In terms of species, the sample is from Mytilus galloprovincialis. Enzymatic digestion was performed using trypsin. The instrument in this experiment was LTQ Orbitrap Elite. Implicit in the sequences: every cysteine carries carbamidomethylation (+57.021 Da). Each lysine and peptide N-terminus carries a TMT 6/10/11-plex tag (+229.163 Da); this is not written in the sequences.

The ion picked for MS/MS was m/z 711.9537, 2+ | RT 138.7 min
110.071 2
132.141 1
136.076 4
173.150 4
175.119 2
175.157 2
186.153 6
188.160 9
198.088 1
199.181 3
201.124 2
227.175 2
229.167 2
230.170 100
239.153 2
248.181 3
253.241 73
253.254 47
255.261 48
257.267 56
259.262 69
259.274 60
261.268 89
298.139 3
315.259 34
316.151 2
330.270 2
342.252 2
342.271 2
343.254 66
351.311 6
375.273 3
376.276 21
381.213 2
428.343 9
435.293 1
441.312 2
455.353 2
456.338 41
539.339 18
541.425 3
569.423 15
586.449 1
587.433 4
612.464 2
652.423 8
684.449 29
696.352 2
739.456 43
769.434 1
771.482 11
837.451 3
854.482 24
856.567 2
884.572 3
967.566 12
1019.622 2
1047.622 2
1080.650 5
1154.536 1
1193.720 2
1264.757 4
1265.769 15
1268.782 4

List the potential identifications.
LIIN(deam)SLYK
Estimated confidence: 0.99
Runners-up: n/a

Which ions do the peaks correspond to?
m/z 230.170: cleaved tag
m/z 343.254: b1
m/z 739.456: y4
m/z 456.338: b2
m/z 315.259: a1
m/z 684.449: b4
m/z 854.482: y5
m/z 376.276: y1
m/z 539.339: y2
m/z 569.423: b3
m/z 967.566: y6
m/z 771.482: b5
m/z 428.343: a2
m/z 652.423: y3
m/z 1080.650: y7
m/z 136.076: imm Y
m/z 884.572: b6
m/z 541.425: a3
m/z 298.139: int. IN(deam)S-H2O
m/z 837.451: y5-NH3
m/z 316.151: int. IN(deam)S
m/z 1047.622: b7
m/z 856.567: a6

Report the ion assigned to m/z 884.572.
Peak at m/z 884.572, assigned b6: the first 6 residues (LIINSL), charge 1+.

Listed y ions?
y1, y2, y3, y4, y5, y6 and y7.

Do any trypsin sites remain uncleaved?
No.